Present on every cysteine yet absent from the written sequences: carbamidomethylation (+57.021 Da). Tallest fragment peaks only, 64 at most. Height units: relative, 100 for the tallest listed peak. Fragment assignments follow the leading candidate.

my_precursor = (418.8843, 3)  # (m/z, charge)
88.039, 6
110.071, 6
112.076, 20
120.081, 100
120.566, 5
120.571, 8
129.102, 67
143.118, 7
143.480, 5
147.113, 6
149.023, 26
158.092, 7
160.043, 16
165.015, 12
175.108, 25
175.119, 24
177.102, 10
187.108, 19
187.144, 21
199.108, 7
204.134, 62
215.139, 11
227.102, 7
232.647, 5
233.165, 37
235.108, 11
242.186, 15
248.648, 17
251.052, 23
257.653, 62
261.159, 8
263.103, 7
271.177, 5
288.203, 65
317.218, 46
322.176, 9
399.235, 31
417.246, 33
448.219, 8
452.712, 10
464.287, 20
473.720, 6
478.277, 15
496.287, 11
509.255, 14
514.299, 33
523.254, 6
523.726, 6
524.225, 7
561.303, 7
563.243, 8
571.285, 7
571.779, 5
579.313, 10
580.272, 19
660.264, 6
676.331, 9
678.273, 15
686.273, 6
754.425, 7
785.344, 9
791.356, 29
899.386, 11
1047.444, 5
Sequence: unassigned
Observed mass: 1253.631 Da

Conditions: The specimen is from Caenorhabditis elegans. Recombinant proteins cross-linked with 0.5 mM BS3, cross-linked bands excised from SDS-PAGE, in-gel trypsin digest; Vanquish Neo with 50 cm µPAC Neo column, 60 min gradient; Orbitrap Ascend DDA, stepped HCD. Recorded for this sample: treatment: BS3 cross-linking; dose: 0.5 mM BS3; extract: in-gel trypsin digest of cross-linked bands. The digesting enzyme was trypsin. The mass spectrometer was Orbitrap Ascend.